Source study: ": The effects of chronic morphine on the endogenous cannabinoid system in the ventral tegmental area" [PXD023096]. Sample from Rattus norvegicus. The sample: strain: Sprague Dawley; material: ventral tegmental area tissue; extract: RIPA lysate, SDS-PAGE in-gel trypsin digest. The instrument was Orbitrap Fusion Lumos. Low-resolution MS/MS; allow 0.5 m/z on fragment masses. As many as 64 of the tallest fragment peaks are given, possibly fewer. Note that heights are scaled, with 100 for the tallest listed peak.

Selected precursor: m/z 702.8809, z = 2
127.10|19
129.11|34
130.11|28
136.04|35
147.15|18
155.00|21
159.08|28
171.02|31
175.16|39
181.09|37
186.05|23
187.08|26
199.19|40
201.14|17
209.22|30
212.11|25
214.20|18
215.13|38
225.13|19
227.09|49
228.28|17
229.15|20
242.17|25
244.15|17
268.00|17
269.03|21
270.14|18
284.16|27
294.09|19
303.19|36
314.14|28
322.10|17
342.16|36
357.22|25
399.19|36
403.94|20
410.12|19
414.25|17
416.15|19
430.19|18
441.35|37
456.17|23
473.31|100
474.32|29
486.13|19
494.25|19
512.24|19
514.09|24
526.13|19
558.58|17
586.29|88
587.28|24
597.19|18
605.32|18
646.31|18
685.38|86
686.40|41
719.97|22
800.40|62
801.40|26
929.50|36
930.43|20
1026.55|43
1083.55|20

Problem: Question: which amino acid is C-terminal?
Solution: Arginine, i.e. R.

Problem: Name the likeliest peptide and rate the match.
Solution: [Ammonia-loss]-QPIGPEDVLGLQR
Confidence in the match: 99%
Other contenders: nothing close

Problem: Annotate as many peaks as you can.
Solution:
175.16: y1
181.09: a2
209.22: b2
294.09: a3
303.19: y2
322.10: b3
399.19: y3-NH3
416.15: y3
473.31: y4
474.32: y4 isotope
586.29: y5
605.32: b6
685.38: y6
686.40: y6 isotope
800.40: y7
929.50: y8
930.43: y8 isotope
1026.55: y9
1083.55: y10

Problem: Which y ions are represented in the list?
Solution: y1, y2, y3, y4, y5, y6, y7, y8, y9 and y10.

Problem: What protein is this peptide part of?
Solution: Protein unc-119 homolog A (Unc119, Q62885), residues 58 to 70.

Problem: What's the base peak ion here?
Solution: Peak m/z 473.31 -> y4: the last 4 residues (GLQR), charge 1+.